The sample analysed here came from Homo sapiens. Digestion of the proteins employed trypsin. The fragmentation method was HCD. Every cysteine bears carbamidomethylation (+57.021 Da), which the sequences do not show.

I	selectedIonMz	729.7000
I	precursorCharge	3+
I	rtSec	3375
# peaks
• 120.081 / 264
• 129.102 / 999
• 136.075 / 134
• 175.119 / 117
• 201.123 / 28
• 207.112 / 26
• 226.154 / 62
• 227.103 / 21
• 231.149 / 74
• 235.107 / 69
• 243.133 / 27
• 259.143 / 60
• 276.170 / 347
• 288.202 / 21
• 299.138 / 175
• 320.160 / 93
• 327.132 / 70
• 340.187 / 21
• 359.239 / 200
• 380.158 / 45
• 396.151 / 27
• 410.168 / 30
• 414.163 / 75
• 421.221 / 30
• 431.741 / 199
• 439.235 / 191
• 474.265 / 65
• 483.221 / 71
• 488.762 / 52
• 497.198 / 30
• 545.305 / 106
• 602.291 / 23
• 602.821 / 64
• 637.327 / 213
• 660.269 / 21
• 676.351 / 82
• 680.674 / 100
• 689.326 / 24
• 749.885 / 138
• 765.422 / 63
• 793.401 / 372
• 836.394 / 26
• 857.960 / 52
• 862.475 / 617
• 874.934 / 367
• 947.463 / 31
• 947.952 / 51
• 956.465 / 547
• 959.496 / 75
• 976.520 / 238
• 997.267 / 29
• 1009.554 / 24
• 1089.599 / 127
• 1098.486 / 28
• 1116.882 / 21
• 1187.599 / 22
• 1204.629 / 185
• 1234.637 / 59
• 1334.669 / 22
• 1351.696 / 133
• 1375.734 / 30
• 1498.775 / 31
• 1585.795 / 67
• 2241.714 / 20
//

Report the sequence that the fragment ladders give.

The neutral mass is 2186.078 Da for the 3+ precursor at m/z 729.7000.

y series, C-terminal residue first, counted from water plus a proton (19.018):
y1 175.119: +156.101 = R
y2 288.202: +113.083 = L/I
y3 359.239: +71.037 = A
y4 474.265: +115.026 = D
y5 637.327: +163.062 = Y
y6 765.422: +128.095 = K
y7 862.475: +97.053 = P
y8 976.520: +114.045 = N
y9 1089.599: +113.079 = L/I
y10 1204.629: +115.030 = D
y11 1351.696: +147.067 = F
y12 1498.775: +147.079 = F
y13 1585.795: +87.020 = S
Intact peptide (MH+) less the final y ion: 601.29 = a stretch of undetermined residues

b series, N-terminal end first, starting from the mass of a proton (1.007):
b2 276.170: +275.163 = possibly F + K
b3 439.235: +163.065 = Y
b4 602.291: +163.056 = Y
b5 689.326: +87.035 = S
b6 836.394: +147.068 = F
b8 1098.486: +262.092 = possibly D + F, or M + M

What the steps support is <275.163>YYSFFDLNPKYDALR; they leave the rest open. Any L could be I.

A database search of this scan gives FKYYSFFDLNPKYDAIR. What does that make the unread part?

275.163: FK, 275.163 by calculation
Peptide mass: 2186.084 Da (calculated).

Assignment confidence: confident, 99%
Peak assignments: {"imm. F": 120.08, "imm. Y": 136.08, "y1": 175.12, "int(SF-CO)": 207.11, "int(PK)": 226.15, "int(SF)": 235.11, "b2-NH3": 259.14, "b2": 276.17, "y2": 288.20, "int(YY-CO)": 299.14, "int(YY)": 327.13, "y3": 359.24, "int(YYS-H2O)": 396.15, "int(FFD)": 410.17, "int(YYS)": 414.16, "b3-H2O": 421.22, "y7^2": 431.74, "b3": 439.24, "y4": 474.27, "y8^2": 488.76, "int(SFFD)": 497.20, "y9^2": 545.31, "b4": 602.29, "y10^2": 602.82, "y5": 637.33, "y11^2": 676.35, "y16^3": 680.67, "b5": 689.33, "y12^2": 749.89, "y6": 765.42, "y13^2": 793.40, "b6": 836.39, "y7": 862.48, "y14^2": 874.93, "y15-H2O^2": 947.46, "y15-NH3^2": 947.95, "y15^2": 956.47, "y8-NH3": 959.50, "y8": 976.52, "y9": 1089.60, "b8": 1098.49, "y10-NH3": 1187.60, "y10": 1204.63, "y11-NH3": 1334.67, "y11": 1351.70, "y12": 1498.78, "y13": 1585.80}